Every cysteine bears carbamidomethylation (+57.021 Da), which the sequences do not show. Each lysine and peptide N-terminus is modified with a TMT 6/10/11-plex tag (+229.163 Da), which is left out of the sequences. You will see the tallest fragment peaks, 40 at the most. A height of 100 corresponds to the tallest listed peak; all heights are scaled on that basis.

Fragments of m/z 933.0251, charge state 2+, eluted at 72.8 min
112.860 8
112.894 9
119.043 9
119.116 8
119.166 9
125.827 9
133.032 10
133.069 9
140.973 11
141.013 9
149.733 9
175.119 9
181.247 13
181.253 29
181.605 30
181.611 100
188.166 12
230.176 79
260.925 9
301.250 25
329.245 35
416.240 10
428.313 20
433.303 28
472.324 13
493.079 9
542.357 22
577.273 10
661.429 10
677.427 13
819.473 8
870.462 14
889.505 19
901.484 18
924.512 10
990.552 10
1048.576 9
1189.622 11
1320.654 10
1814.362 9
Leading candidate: VVNFEGTPDMIGK
Posterior probability: 0.99
PTMs: only the fixed ones
Theoretical neutral mass: 1864.0170 Da
Error: +10.0 ppm
Bonds covered: 7 of 12
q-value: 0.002
From protein: tRNA-2-methylthio-N(6)-dimethylallyladenosine synthase (miaB, P0AEI3)
Organism: Escherichia coli
Ions assigned: a1 at 301.250 | b1 at 329.245 | b2 at 428.313 | y2 at 433.303 | b3 at 542.357 | y4 at 677.427 | y6 at 889.505 | p-NH3++ at 924.512 | y7 at 990.552

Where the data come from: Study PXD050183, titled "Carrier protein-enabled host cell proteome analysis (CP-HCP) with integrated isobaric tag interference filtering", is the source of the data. Sampled organism(s): Escherichia coli. The protein sample was treated with trypsin for digestion. Fragmentation: HCD; instrument: Orbitrap Fusion.